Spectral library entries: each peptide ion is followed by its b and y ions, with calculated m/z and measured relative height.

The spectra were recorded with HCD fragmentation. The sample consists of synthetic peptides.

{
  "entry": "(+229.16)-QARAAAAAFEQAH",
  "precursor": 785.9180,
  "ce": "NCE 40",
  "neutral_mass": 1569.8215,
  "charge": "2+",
  "mass": [156.077,227.114,358.229,399.743,429.266,435.261,470.780,484.215,544.314,585.367,608.835,672.865,727.441,798.478,869.515,940.553,1087.621,1216.664,1344.722,1415.759],
  "h": [999,230,90,10,40,90,200,20,90,40,230,120,10,40,70,100,50,190,50,20],
  "label": ["y1+","y2+","b1+","b6++","b2+","b7++","b8++","y4+","b9++","b3+","b10++","b11++","b5+","b6+","b7+","b8+","b9+","b10+","b11+","b12+"]
}

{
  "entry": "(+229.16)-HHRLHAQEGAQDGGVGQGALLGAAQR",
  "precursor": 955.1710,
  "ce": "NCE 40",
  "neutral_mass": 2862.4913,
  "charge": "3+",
  "mass": [175.119,330.698,367.229,455.770,491.288,502.273,504.288,555.318,615.357,619.839,648.350,683.868,728.441,747.897,773.473,799.478,805.411,833.922,856.500,862.432,910.532,911.967,940.477,984.559,1033.017,1041.580,1068.536,1140.648,1197.670,1254.691,1369.718],
  "h": [509,70,370,330,160,290,90,310,270,300,430,160,230,250,70,100,420,140,440,320,130,110,100,140,120,679,100,140,170,999,220],
  "label": ["y1+","b3++","b1+","b5++","b6++","y5+","b2+","b7++","y6+","b8++","b9++","b10++","y7+","b11++","b4+","y8+","b12++","b13++","y9+","b14++","b5+","b15++","b16++","y10+","b18++","y11+","b19++","y12+","y13+","y14+","y15+"]
}

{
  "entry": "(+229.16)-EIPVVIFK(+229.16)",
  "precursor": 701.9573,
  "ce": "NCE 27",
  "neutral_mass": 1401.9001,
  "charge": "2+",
  "mass": [359.213,376.276,466.313,472.297,522.855,523.344,569.350,636.428,668.418,735.497,767.486,834.565,880.570,931.618,1027.639,1044.702],
  "h": [330,90,30,999,40,160,20,140,80,90,100,30,80,649,30,50],
  "label": ["b1+","y1+","y6++","b2+","y7++","y2+","b3+","y3+","b4+","y4+","b5+","y5+","b6+","y6+","b7+","y7+"]
}

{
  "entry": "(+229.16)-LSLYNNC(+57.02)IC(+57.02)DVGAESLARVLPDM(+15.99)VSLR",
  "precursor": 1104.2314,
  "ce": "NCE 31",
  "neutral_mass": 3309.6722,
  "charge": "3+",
  "mass": [343.254,621.339,915.001,1094.550,1239.638,1345.678,1482.692],
  "h": [333,333,999,333,333,999,333],
  "label": ["b1+","y5+","y17++","b7+","b20++","b22++","b10+"]
}

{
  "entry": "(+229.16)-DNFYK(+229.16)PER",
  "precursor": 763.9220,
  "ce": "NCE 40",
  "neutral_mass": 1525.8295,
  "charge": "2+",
  "mass": [175.119,345.197,379.740,401.214,459.240,534.806,563.818,591.827,606.308,676.866,758.472,769.372,921.536,1068.604,1126.630,1182.647],
  "h": [999,619,40,539,310,80,290,460,450,110,150,450,170,150,220,649],
  "label": ["y1+","b1+","y4++","y3+","b2+","y6++","b5++","y7++","b3+","b7++","y4+","b4+","y5+","y6+","b5+","y7+"]
}

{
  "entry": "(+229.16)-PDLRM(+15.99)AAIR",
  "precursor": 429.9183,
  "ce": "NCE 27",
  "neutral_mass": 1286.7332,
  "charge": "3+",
  "mass": [175.119,356.221,359.240,423.753,442.250,500.776,557.318],
  "h": [40,20,10,999,769,20,20],
  "label": ["y1+","b4++","y3+","y7++","b2+","b7++","b8++"]
}

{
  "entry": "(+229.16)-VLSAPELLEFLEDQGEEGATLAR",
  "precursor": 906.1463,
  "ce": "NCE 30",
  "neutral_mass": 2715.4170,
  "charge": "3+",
  "mass": [175.119,246.156,329.239,359.240,442.323,460.288,516.259,529.355,531.325,588.346,600.392,694.836,697.445,717.389,768.370,826.487,846.432,903.453,939.571,1031.512,1052.655,1146.539,1181.698,1275.581,1328.766,1388.665,1441.850,1535.734,1570.893,1664.776,1685.920,1813.979],
  "h": [180,270,50,180,80,340,10,100,90,430,599,10,10,360,20,879,210,869,999,340,400,639,619,679,240,270,110,140,70,70,60,10],
  "label": ["y1+","y2+","b1+","y3+","b2+","y4+","y10++","b3+","y5+","y6+","b4+","y13++","b5+","y7+","y14++","b6+","y8+","y9+","b7+","y10+","b8+","y11+","b9+","y12+","b10+","y13+","b11+","y14+","b12+","y15+","b13+","b14+"]
}

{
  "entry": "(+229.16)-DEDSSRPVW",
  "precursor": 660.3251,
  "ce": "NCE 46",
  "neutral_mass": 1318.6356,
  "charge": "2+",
  "mass": [205.097,304.166,345.197,401.218,460.220,474.240,557.319,589.267,644.352,676.299,731.383,763.331,846.410,975.453],
  "h": [130,80,350,110,50,270,30,999,30,370,260,190,40,130],
  "label": ["y1+","y2+","b1+","y3+","b6++","b2+","y4+","b3+","y5+","b4+","y6+","b5+","y7+","y8+"]
}